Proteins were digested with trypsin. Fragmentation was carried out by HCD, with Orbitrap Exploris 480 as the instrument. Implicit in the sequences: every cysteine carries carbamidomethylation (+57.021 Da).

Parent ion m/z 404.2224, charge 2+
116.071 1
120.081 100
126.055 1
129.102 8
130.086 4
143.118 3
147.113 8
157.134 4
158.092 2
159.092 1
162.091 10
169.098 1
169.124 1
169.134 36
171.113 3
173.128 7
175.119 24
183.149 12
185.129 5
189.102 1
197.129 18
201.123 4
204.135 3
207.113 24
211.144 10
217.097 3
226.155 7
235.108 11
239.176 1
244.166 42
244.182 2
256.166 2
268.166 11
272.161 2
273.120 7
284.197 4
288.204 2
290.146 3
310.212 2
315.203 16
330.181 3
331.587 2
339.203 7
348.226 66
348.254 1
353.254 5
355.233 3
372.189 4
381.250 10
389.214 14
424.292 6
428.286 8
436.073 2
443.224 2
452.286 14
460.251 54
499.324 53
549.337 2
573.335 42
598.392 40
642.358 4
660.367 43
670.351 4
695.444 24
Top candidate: FSLAVDR
Chance of being right: 0.65
Other contenders: FSIAVDR (prob. 0.30)
Neutral mass: 806.430 Da
Peak identities for the leading candidate: 120.081 [Imm-F], 143.118 [int(AV-CO)], 157.134 [int(LA-CO)], 158.092 [y(1)-NH3], 171.113 [int(AV)], 173.128 [int(SL-CO)], 175.119 [y(1)], 185.129 [int(LA)], 201.123 [int(SL)], 207.113 [a(2)], 217.097 [b(2)-H2O], 235.108 [b(2)], 272.161 [int(SLA)], 273.120 [y(2)-NH3], 284.197 [int(LAV)], 290.146 [y(2)], 330.181 [b(3)-H2O], 372.189 [y(3)-NH3], 389.214 [y(3)], 443.224 [y(4)-NH3], 460.251 [y(4)], 573.335 [y(5)], 642.358 [y(6)-H2O], 660.367 [y(6)]
Apparently also in the isolation window: LPVAIAPK (2+, m/z 404.77): 147.113 [y(1)], 211.144 [b(2)], 244.166 [y(2)], 310.212 [b(3)], 315.203 [y(3)], 381.250 [b(4)], 428.286 [y(4)], 499.324 [y(5)], 598.392 [y(6)], 695.444 [y(7)]